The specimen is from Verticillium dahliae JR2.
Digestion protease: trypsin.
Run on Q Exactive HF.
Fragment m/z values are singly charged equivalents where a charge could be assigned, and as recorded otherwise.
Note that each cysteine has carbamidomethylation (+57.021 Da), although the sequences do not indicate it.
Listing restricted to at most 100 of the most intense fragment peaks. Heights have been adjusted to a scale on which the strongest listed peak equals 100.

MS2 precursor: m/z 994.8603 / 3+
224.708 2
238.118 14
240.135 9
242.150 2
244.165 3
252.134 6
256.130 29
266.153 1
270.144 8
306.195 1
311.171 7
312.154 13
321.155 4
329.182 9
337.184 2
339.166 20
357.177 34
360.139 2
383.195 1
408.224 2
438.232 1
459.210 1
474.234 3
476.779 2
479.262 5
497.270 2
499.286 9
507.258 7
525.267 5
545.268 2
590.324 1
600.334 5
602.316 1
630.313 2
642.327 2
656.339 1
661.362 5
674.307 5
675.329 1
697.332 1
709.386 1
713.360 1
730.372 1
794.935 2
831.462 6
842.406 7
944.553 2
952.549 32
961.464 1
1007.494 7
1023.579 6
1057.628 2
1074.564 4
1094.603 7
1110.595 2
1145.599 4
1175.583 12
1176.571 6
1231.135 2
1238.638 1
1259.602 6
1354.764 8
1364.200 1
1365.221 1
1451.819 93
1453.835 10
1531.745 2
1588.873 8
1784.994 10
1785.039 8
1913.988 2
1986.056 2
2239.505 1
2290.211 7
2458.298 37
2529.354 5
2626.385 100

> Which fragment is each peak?
590.324 [y5], 661.362 [y6], 831.462 [y8], 944.553 [y9], 1057.628 [y10], 1354.764 [y13], 1451.819 [y14], 1588.873 [y15], 794.935 [y15^2+], 1784.994 [y17], 1074.564 [y20^2+], 2290.211 [y22], 1145.599 [y22^2+], 2458.298 [y24], 2529.354 [y25], 2626.385 [y26], 1364.200 [y27^2+], 256.130 [b3], 357.177 [b4], 525.267 [b6], 1531.745 [b16], 238.118 [b3-H2O], 339.166 [b4-H2O], 507.258 [b6-H2O], 329.182 [a4], 497.270 [a6], 240.135 [int(APA)], 242.150 [int(GIA)], 252.134 [int(PAT-H2O)], 270.144 [int(PAT)], 311.171 [int(APAA)], 337.184 [int(PAPA)], 408.224 [int(PAPAA)], 438.232 [int(PATPA)], 474.234 [int(PAAAY)], 479.262 [int(PAPAAA)], 545.268 [int(PAAAYA)]

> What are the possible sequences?
SPATPAPAAAYAEPVHPPAELLGIASTNLR
Probability correct: 99%

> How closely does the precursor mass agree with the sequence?
The calculated m/z equals 994.8610; accordingly, the error equals -0.7 ppm.